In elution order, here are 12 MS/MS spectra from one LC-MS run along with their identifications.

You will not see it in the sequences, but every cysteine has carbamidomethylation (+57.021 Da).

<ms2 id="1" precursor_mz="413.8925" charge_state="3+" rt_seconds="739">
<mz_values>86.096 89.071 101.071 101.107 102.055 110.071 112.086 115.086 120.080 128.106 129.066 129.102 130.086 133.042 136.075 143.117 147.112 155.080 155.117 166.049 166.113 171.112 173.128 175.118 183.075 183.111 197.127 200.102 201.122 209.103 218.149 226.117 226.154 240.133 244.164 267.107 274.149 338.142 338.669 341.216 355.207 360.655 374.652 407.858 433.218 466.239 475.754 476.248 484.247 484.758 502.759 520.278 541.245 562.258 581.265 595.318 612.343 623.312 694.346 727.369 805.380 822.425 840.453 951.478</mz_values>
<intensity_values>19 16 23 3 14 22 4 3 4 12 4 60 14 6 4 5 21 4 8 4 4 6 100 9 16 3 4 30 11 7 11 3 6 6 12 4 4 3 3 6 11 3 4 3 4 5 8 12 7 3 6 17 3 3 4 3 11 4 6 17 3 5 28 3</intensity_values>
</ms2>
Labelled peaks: 147.112 [y1 +K], 218.149 [y2 +A], 355.207 [y3 +H], 484.247 [y4 +E], 612.343 [y5 +K], 727.369 [y6 +D], 840.453 [y7 +L], 484.758 [y8(2+) +Q], 520.278 [y9(2+) +A], 201.122 [b2 +TV], 129.102 [y1-18], 130.086 [y1-17], 466.239 [y4-18], 595.318 [y5-17], 951.478 [y8-17], 475.754 [y8-18(2+)], 476.248 [y8-17(2+)], 183.111 [b2-18], 502.759 [b9-18(2+)], 173.128 [a2], 244.164 [a3], 143.117 [int. VA-28], 171.112 [int. VA], 200.102 [int. AQ], 209.103 [int. HA], 267.107 [int. EH], 338.142 [int. EHA], 86.096 [Imm-L/I], 101.071 [Imm-Q], 101.107 [Imm-K], 102.055 [Imm-E], 110.071 [Imm-H]
Peptide: TVAQLDKEHAK - 0.99
PTMs: none
Calculated mass: 1238.6619 Da
Organism: Mytilus edulis
Neutral mass: 1238.656 Da
Order not fixed by the main ion series: T1-V2

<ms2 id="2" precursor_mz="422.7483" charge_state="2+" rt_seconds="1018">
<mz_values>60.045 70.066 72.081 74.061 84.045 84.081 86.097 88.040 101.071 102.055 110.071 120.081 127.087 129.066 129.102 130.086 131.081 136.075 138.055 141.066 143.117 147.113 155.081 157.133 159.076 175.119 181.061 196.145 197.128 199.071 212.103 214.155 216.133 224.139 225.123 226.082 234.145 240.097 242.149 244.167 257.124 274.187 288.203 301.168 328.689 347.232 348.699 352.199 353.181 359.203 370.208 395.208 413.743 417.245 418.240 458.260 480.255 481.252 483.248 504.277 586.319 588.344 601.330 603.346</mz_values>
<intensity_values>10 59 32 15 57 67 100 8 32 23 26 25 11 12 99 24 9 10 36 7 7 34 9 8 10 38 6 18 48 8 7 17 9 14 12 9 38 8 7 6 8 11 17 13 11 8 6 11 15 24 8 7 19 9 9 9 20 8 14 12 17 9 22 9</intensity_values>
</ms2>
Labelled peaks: 147.113 [y1 +K], 234.145 [y2 +S], 347.232 [y3 +I], 603.346 [y5 +QQ], 242.149 [b2 +QL], 370.208 [b3 +Q], 129.102 [y1-18], 130.086 [y1-17], 216.133 [y2-18], 458.260 [y4-17], 586.319 [y5-17], 224.139 [b2-18], 225.123 [b2-17], 352.199 [b3-18], 353.181 [b3-17], 480.255 [b4-18], 101.071 [a1], 214.155 [a2], 413.743 [precursor-18(2+)], 60.045 [Imm-S], 84.045 [Imm-Q-17], 84.081 [Imm-K-17], 86.097 [Imm-L/I]
Peptide: QLQQISK - 0.99
PTMs: none
Calculated mass: 843.4814 Da
Neutral mass: 843.482 Da
Order not fixed by the main ion series: Q1-L2

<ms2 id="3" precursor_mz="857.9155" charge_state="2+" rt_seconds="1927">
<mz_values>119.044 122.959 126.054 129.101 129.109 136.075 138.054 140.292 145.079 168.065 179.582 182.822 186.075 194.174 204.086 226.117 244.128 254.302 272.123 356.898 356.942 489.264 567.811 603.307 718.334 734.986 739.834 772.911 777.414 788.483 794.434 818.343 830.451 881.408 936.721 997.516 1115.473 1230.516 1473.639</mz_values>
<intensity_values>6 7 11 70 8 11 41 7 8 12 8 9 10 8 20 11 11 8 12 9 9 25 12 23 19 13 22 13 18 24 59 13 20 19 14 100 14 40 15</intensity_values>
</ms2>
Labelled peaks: 489.264 [y5], 603.307 [y6 +N], 718.334 [y7 +D], 881.408 [y8 +Y], 1230.516 [y11 +DSF], 1473.639 [y13 +DK], 129.101 [y1-18], 272.123 [int. PSS], 136.075 [Imm-Y]
Peptide: IKDKDSFYDNPSSAK - 0.90
PTMs: none
Calculated mass: 1713.8210 Da
Organism: Mytilus edulis
Neutral mass: 1713.816 Da
Order not fixed by the main ion series: I1-K2, D3-K4, D5-F7, P11-K15

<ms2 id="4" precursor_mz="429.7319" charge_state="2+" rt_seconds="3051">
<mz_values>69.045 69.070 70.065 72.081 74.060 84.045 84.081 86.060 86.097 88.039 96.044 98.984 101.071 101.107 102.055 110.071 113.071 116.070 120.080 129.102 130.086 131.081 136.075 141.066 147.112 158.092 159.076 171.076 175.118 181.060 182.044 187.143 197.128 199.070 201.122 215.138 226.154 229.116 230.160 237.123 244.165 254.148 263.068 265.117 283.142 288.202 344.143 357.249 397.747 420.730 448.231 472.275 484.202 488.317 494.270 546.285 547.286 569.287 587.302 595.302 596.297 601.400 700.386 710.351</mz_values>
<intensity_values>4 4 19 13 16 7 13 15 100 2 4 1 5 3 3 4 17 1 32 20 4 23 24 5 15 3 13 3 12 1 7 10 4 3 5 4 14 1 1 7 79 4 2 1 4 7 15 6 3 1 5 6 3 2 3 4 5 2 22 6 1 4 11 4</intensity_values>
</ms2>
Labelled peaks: 147.112 [y1 +K], 244.165 [y2 +P], 357.249 [y3 +I], 472.275 [y4 +D], 587.302 [y5 +D], 700.386 [y6 +I], 159.076 [b2 +GT], 129.102 [y1-18], 130.086 [y1-17], 226.154 [y2-18], 569.287 [y5-18], 141.066 [b2-18], 254.148 [b3-18], 484.202 [b5-18], 131.081 [a2], 420.730 [precursor-18(2+)], 187.143 [int. TI-28], 197.128 [int. TI-18], 201.122 [int. ID-28], 215.138 [int. TI], 229.116 [int. ID], 344.143 [int. IDD], 70.065 [Imm-P], 74.060 [Imm-T], 84.081 [Imm-K-17], 86.097 [Imm-L/I], 88.039 [Imm-D], 101.107 [Imm-K]
Peptide: GTIDDIPK - 0.99
PTMs: none
Calculated mass: 857.4494 Da
Organism: Mytilus edulis
Neutral mass: 857.449 Da
Order not fixed by the main ion series: G1-T2

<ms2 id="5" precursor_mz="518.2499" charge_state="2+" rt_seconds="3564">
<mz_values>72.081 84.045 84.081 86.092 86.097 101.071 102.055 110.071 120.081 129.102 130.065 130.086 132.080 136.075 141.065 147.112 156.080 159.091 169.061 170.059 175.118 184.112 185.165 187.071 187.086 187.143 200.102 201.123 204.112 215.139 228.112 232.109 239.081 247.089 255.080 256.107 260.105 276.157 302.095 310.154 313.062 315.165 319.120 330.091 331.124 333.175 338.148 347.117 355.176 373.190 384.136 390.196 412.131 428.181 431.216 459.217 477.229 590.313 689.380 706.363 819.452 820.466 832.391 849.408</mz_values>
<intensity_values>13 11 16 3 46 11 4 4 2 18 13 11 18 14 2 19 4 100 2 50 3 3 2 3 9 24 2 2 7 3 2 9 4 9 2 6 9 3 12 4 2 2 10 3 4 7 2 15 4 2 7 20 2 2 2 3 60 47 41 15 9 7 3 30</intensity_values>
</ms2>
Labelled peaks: 147.112 [y1 +K], 276.157 [y2 +E], 333.175 [y3 +G], 390.196 [y4 +G], 477.229 [y5 +S], 590.313 [y6 +I], 689.380 [y7 +V], 849.408 [y8 +C], 347.117 [b2 +WC], 129.102 [y1-18], 130.086 [y1-17], 315.165 [y3-18], 187.086 [y4-17(2+)], 459.217 [y5-18], 832.391 [y8-17], 319.120 [a2], 169.061 [int. GE-18], 187.071 [int. GE], 201.123 [int. IS], 232.109 [int. CV-28], 260.105 [int. CV], 331.124 [int. SGGE], 373.190 [int. CVI], 72.081 [Imm-V], 84.045 [Imm-E-18], 84.081 [Imm-K-17], 86.097 [Imm-L/I], 102.055 [Imm-E], 159.091 [Imm-W]
Peptide: WCVISGGEK - 0.99
PTMs: only the fixed ones
Calculated mass: 1034.4855 Da
Organism: Mytilus edulis
Neutral mass: 1034.485 Da
Order not fixed by the main ion series: none

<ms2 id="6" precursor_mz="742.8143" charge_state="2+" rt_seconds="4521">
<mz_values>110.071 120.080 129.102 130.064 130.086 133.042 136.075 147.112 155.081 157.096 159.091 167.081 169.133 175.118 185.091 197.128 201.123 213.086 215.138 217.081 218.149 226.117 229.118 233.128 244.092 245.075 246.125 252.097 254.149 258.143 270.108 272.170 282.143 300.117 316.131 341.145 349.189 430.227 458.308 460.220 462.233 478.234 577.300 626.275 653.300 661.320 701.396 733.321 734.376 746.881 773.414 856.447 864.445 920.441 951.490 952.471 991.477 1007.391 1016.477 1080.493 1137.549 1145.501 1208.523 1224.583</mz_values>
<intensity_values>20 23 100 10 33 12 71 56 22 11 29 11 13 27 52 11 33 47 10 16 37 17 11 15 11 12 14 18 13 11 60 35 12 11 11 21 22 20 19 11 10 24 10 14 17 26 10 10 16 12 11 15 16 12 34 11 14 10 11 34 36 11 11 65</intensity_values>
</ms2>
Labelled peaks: 147.112 [y1 +K], 218.149 [y2 +A], 349.189 [y3 +M], 478.234 [y4 +E], 577.300 [y5 +V], 213.086 [b2 +DP], 270.108 [b3 +G], 341.145 [b4 +A], 1007.391 [b9], 129.102 [y1-18], 130.086 [y1-17], 201.123 [y2-17], 460.220 [y4-18], 252.097 [b3-18], 185.091 [a2], 226.117 [int. PGA], 133.042 [Imm-C(cam)]
Peptide: DPGACM[Oxidation]M[Oxidation]LVEMAK - 0.99
PTMs: oxidation on M6 and oxidation on M7
Calculated mass: 1483.6179 Da
Neutral mass: 1483.614 Da
Order not fixed by the main ion series: D1-P2, C5-L8

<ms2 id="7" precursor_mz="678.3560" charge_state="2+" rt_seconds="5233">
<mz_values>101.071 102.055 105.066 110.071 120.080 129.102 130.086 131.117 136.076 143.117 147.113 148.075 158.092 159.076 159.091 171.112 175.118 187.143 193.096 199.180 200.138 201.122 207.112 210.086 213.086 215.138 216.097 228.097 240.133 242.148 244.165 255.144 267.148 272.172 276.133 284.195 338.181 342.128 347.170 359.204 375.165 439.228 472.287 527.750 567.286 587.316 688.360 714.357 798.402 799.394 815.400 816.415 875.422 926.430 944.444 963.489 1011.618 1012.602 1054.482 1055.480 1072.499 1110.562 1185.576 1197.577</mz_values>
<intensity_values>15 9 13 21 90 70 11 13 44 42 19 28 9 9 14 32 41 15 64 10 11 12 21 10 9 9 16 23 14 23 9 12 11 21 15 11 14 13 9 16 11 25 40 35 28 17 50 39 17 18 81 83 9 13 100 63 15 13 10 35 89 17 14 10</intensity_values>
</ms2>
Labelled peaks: 175.118 [y1 +R], 338.181 [y2 +Y], 439.228 [y3 +T], 567.286 [y4 +Q], 714.357 [y5 +F], 815.400 [y6 +T], 944.444 [y7 +E], 1072.499 [y8 +Q], 1185.576 [y9 +I], 171.112 [b2 +GL], 284.195 [b3 +I], 158.092 [y1-17], 926.430 [y7-18], 1054.482 [y8-18], 1055.480 [y8-17], 527.750 [y8-18(2+)], 143.117 [a2], 242.148 [int. IQ], 276.133 [int. FQ], 101.071 [Imm-Q], 102.055 [Imm-E], 120.080 [Imm-F], 136.076 [Imm-Y]
Peptide: GLIQETFQTYR - 0.90
PTMs: none
Calculated mass: 1354.6881 Da
Organism: Mytilus edulis
Neutral mass: 1354.697 Da
Order not fixed by the main ion series: G1-L2

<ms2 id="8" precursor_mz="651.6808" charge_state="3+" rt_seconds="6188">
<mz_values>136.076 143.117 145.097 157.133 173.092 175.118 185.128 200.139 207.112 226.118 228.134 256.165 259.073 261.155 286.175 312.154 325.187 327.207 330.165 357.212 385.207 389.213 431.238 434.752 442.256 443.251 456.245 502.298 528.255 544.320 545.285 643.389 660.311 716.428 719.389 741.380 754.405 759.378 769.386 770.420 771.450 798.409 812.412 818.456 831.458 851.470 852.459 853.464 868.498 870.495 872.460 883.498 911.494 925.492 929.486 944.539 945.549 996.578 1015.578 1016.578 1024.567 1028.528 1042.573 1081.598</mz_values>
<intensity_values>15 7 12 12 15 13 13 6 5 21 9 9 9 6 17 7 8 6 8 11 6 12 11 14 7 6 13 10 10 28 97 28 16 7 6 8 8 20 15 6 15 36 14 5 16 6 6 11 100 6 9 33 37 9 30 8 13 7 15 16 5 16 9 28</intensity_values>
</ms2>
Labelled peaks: 175.118 [y1 +R], 431.238 [y4 +NAA], 544.320 [y5 +I], 643.389 [y6 +V], 771.450 [y7 +Q], 868.498 [y8 +P], 434.752 [y8(2+)], 1028.528 [y9 +C], 185.128 [b2 +LA], 256.165 [b3 +A], 456.245 [b5 +AE], 812.412 [b8 +LEN], 925.492 [b9 +L], 851.470 [y8-17], 157.133 [a2], 325.187 [int. PQV], 385.207 [int. AAEL]
Peptide: LAAAELENLCPQVINAAR - 0.99
PTMs: only the fixed ones
Calculated mass: 1952.0149 Da
Organism: Mytilus edulis
Neutral mass: 1952.021 Da
Order not fixed by the main ion series: L1-A2, A4-E5, L6-N8, N15-A17

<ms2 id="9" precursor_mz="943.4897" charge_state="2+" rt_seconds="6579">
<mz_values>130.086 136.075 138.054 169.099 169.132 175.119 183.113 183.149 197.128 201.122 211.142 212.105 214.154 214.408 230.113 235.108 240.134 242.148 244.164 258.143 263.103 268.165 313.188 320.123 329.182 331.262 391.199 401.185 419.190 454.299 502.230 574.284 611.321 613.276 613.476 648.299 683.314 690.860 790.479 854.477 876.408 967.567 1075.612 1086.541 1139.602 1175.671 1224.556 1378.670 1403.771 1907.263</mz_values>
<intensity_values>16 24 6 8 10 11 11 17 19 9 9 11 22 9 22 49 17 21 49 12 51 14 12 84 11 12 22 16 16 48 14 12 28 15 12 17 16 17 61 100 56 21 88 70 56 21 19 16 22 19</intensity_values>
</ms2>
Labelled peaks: 244.164 [y2 +PK], 454.299 [y4 +PI], 854.477 [y8], 967.567 [y9 +I], 1139.602 [y11 +GD], 263.103 [b2 +DF], 320.123 [b3 +G], 419.190 [b4 +V], 648.299 [b6 +TQ], 130.086 [y1-17], 790.479 [y8-64], 1075.612 [y11-64], 611.321 [y12-17(2+)], 401.185 [b4-18], 502.230 [b5-18], 235.108 [a2], 391.199 [a4], 169.132 [int. PV-28], 183.113 [int. VT-18], 183.149 [int. IP-28], 197.128 [int. PV], 201.122 [int. VT], 211.142 [int. IP], 230.113 [int. TQ], 240.134 [int. GVT-18], 258.143 [int. GVT], 329.182 [int. VTQ]
Peptide: DFGVTQVGDIPVGM[Oxidation]PIPK - 0.99
PTMs: oxidation on M14
Calculated mass: 1884.9655 Da
Organism: Mytilus edulis
Neutral mass: 1884.965 Da
Order not fixed by the main ion series: D1-F2, T5-Q6, G8-D9, P11-M14, P15-I16, P17-K18

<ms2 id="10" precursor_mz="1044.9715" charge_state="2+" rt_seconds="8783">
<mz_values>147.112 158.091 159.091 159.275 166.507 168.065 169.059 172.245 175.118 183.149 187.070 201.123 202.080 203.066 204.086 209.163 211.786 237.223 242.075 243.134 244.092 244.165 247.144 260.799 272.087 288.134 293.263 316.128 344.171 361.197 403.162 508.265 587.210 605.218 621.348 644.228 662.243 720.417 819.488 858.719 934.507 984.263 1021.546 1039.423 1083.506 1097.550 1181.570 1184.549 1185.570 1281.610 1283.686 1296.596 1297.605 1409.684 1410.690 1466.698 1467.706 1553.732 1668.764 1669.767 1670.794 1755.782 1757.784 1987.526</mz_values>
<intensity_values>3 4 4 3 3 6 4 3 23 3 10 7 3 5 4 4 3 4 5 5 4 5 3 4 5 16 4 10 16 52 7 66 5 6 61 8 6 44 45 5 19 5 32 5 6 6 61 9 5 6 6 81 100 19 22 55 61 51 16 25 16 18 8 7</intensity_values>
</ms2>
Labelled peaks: 175.118 [y1 +R], 361.197 [y2 +W], 508.265 [y3 +F], 621.348 [y4 +L], 720.417 [y5 +V], 819.488 [y6 +V], 934.507 [y7 +D], 1021.546 [y8 +S], 1181.570 [y9 +C], 1296.596 [y10 +D], 1409.684 [y11 +L], 1466.698 [y12 +G], 1553.732 [y13 +S], 1668.764 [y14 +D], 1755.782 [y15 +S], 187.070 [b2 +EG], 158.091 [y1-17], 344.171 [y2-17], 169.059 [b2-18], 316.128 [b3-18], 403.162 [b4-18], 605.218 [b6-18], 662.243 [b7-18], 203.066 [int. SD], 159.091 [Imm-W], 1297.605 [y10 13C], 1410.690 [y11 13C], 1467.706 [y12 13C], 1669.767 [y14 13C]
Peptide: EGFSDSGLDCSDVVLFWR - 0.99
PTMs: only the fixed ones
Calculated mass: 2087.9259 Da
Organism: Mytilus edulis
Neutral mass: 2087.928 Da
Order not fixed by the main ion series: E1-G2

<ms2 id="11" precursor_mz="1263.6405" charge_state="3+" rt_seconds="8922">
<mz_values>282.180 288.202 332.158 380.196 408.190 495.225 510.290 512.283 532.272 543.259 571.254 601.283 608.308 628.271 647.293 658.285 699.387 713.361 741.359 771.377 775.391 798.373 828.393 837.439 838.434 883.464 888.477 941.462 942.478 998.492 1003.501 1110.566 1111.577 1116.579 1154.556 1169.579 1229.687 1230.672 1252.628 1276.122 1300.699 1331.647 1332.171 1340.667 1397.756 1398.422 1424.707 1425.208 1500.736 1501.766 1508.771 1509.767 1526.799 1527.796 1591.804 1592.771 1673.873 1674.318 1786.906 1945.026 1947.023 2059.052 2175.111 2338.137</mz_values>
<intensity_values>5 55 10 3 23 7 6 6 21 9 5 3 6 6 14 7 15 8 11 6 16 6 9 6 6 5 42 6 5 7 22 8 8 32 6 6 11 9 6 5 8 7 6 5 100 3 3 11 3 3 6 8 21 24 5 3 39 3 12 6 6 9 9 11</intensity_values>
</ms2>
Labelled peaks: 288.202 [y2 +LR], 532.272 [y4 +ED], 647.293 [y5 +D], 775.391 [y6 +K], 888.477 [y7 +I], 1003.501 [y8 +D], 1116.579 [y9 +L], 1229.687 [y10 +I], 1300.699 [y11 +A], 1397.756 [y12 +P], 699.387 [y12(2+)], 1526.799 [y13 +E], 1673.873 [y14 +F], 837.439 [y14(2+)], 1945.026 [y17 +GTI], 2059.052 [y18 +N], 1424.707 [y25(2+)], 1509.767 [y27(2+) +GL], 608.308 [b5], 771.377 [b6 +Y], 828.393 [b7 +G], 941.462 [b8 +L], 998.492 [b9 +G], 1111.577 [b10 +I], 1508.771 [y13-18], 282.180 [int. PAI], 332.158 [int. SPF], 408.190 [int. PFY], 495.225 [int. SPFY], 510.290 [int. PAILD], 571.254 [int. PFYY], 628.271 [int. PFYYG], 741.359 [int. PFYYGL], 1425.208 [y25(2+) 13C], 1527.796 [y13 13C]
Peptide: ISPFYYGLGIQNVYDNGTIFEPAILDIKDEDLR - 0.99
PTMs: none
Calculated mass: 3787.8985 Da
Neutral mass: 3787.900 Da
Order not fixed by the main ion series: I1-Y5, Q11-D15, G17-I19, E30-D31, L32-R33

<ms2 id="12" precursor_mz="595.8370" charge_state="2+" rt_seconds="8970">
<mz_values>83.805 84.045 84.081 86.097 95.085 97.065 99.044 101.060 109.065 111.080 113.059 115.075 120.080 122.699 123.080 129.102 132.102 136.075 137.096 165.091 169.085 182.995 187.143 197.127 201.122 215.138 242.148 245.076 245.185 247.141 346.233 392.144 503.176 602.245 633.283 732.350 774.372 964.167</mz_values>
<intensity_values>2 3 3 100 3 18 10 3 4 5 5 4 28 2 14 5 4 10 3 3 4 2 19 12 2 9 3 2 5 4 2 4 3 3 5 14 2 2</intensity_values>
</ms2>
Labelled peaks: 132.102 [y1 +L], 245.185 [y2 +L], 346.233 [y3 +T], 242.148 [b2 +LQ], 633.283 [b5 +EDF], 732.350 [b6 +V], 187.143 [int. IT-28], 197.127 [int. IT-18], 215.138 [int. IT], 245.076 [int. ED], 247.141 [int. FV], 392.144 [int. EDF], 84.045 [Imm-E-18], 86.097 [Imm-L/I], 120.080 [Imm-F]
Peptide: LQEDFVITLL - 0.99
PTMs: none
Calculated mass: 1189.6594 Da
Organism: Mytilus edulis
Neutral mass: 1189.659 Da
Order not fixed by the main ion series: L1-Q2, E3-F5

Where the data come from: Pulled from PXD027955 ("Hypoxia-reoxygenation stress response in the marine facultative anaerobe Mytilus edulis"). The sample was obtained from Mytilus edulis. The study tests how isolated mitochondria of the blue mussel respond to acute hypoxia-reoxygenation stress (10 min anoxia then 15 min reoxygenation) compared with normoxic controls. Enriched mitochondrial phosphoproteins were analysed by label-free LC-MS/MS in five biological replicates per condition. Digestive gland mitochondria; Pro-Q Diamond phosphoprotein enrichment; short SDS-PAGE, in-gel reduction, alkylation, trypsin digestion, StageTip cleanup; nano-LC reversed phase ESI-MS/MS on Q Exactive Plus, label-free. Sample conditions: material: digestive gland mitochondria; extract: phosphoprotein enrichment; treatment: normoxic control. Cleaved with trypsin.